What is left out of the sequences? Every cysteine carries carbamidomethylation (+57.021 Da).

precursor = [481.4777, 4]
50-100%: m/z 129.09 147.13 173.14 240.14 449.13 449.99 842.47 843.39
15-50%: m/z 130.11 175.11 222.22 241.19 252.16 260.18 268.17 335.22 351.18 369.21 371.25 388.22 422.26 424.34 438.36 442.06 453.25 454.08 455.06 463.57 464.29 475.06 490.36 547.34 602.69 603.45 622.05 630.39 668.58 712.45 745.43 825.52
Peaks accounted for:
147.13,y1 +K
260.18,y2 +L
388.22,y3 +Q
630.39,y5 +NQ
745.43,y6 +D
842.47,y7 +P
490.36,y8(2+) +H
547.34,y9(2+) +N
712.45,y12(2+) +SDQ
129.09,y1-H2O or b2(2+)
843.39,y7+i
Putative peptide: QKENSDQNHPDNQQLK
Confidence in the match: near certain
Chemical formula: C77H123N27O31; Bond coverage: 9 of 15; Protein: Kinesin-like protein KIF15 (KIF15, Q9NS87); Position in protein: 1228-1243

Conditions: In terms of species, the sample is from Homo sapiens. Sample conditions: run type: fraction series; strain: HCCLM3; material: cultured cells; health: hepatocellular carcinoma; medium: DMEM with 10% fetal bovine serum; extract: whole-cell lysate tryptic peptides, high-pH reversed-phase fractionated; fraction: 1. For digestion, trypsin was used. The instrument in this experiment was Q Exactive HF; ions were fragmented by HCD. Fragment masses are of low resolution, good to about 0.5 m/z.